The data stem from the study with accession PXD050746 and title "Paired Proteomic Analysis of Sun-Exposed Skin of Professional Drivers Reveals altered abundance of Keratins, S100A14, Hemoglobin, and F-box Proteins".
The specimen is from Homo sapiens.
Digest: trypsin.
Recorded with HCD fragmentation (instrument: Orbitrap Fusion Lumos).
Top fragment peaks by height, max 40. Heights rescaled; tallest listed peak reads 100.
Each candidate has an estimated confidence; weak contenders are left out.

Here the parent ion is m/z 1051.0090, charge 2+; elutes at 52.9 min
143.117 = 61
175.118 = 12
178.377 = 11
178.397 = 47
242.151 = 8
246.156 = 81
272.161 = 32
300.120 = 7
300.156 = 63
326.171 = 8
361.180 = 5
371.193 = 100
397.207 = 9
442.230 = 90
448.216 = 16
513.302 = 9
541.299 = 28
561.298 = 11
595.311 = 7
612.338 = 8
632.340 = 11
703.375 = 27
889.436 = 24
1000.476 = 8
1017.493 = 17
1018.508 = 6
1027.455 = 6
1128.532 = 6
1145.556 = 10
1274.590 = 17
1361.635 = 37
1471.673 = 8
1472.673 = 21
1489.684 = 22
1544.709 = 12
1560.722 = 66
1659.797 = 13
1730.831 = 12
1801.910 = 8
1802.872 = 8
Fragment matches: 371.193 [b3]; 442.230 [b4]; 246.156 [y2]; 1560.722 [y15]; 300.156 [b2]; 143.117 [a1]; 1361.635 [y13]; 272.161 [a2]; 541.299 [b5]; 703.375 [y7]; 889.436 [y9]; 1489.684 [y14]; 1472.673 [y14-NH3]; 1274.590 [y12]; 1017.493 [y10]; 448.216 [y4]; 1659.797 [y16]; 1730.831 [y17]; 175.118 [y1]; 561.298 [y5]; 632.340 [y6]; 1145.556 [y11]; 513.302 [a5]; 242.151 [int AAV]; 1471.673 [y14-H2O]; 1000.476 [y10-NH3]; 612.338 [b6]; 1128.532 [y11-NH3]; 361.180 [y3]
First choice: [Carbamidomethyl]-LEAAVAQSEQQGEAALSDAR - 55%; or LE[Carbamidomethyl]AAVAQSEQQGEAALSDAR - 15%; or other - 30%
The doubt is over which residue is modified.
Precursor neutral mass: 2100.003 Da